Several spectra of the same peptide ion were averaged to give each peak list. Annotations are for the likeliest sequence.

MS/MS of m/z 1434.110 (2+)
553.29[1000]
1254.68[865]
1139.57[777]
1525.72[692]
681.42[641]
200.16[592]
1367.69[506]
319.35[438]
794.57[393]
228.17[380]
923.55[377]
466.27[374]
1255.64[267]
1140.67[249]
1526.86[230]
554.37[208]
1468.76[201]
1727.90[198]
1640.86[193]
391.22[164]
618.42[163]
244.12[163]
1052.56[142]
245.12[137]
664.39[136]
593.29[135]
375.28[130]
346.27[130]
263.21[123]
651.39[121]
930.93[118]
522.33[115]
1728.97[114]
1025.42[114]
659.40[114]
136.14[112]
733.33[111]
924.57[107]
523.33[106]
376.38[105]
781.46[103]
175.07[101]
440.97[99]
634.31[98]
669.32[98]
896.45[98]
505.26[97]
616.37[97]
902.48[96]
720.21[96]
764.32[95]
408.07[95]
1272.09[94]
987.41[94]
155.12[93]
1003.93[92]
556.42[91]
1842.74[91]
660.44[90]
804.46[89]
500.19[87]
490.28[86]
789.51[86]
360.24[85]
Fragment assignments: 175.07 = y1+; 319.35 = y3+; 466.27 = y4+; 553.29 = y5+; 681.42 = y6+; 794.57 = y7+; 923.55 = y8+; 1052.56 = y9+; 1139.57 = y10+; 1254.68 = y11+; 1367.69 = y12+; 1468.76 = y13+; 1525.72 = y14+; 1640.86 = y15+; 1727.90 = y16+; 1842.74 = y17+; 228.17 = b2+; 375.28 = b3+; 490.28 = b4+; 618.42 = b5+; 781.46 = b6+; 896.45 = b7+; 1025.42 = b8+; 664.39 = y6-NH3+; 764.32 = b6-NH3+; 200.16 = a2+; 136.14 = imm. Y; 554.37 = y5+ M+1; 924.57 = y8+ M+1; 1255.64 = y11+ M+1; 1526.86 = y14+ M+1; 1728.97 = y16+ M+1
Peptide candidates:
  NIFDQYDEDSDGTIDSEELQSFGSR 99%
Formula: C120H175N31O51
Monoisotopic mass: 2866.2053 Da
Stretches of unproven order: N1-I2, G23-S24

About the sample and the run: Sampled organism(s): Zea mays. Ions fragmented via HCD. Fragments were measured at unit resolution, so match them within 0.5 m/z.